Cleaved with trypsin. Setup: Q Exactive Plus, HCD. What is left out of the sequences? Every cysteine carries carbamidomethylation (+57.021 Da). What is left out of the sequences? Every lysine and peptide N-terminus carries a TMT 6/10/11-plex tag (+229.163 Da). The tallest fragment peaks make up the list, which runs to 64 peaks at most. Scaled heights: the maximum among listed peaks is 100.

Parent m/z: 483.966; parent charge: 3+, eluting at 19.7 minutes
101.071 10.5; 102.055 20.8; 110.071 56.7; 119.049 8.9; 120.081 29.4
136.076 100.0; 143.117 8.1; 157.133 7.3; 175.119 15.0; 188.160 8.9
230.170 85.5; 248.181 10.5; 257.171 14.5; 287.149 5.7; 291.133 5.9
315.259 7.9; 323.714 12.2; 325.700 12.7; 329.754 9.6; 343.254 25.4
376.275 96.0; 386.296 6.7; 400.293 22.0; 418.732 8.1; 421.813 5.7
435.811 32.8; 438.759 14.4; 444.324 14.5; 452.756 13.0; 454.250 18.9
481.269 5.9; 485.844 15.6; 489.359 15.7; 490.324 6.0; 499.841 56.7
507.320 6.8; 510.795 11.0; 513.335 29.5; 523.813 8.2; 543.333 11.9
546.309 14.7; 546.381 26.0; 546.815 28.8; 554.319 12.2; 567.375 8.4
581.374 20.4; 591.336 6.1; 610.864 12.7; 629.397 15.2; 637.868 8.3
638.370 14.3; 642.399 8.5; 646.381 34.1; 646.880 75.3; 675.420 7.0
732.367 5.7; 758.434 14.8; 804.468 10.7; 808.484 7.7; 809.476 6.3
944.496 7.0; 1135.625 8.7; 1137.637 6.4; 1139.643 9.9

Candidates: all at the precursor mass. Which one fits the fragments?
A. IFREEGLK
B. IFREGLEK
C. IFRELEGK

Option A: IFREEGLK. Count the b and y ions that match: 11 for A, 7 for B and 7 for C.

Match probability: 99%
Explained peaks: 102.055 (imm(E)); 120.081 (imm(F)); 230.170 (intact tag); 315.259 (a(1)); 323.714 (b(3)++); 343.254 (b(1)); 376.275 (y(1)); 452.756 (b(5)++); 481.269 (b(6)++); 489.359 (y(2)); 490.324 (b(2)); 546.381 (y(3)); 554.319 (y(7)++); 629.397 (b(3)-NH3); 675.420 (y(4)); 758.434 (b(4)-NH3); 804.468 (y(5)); 944.496 (b(6)-NH3)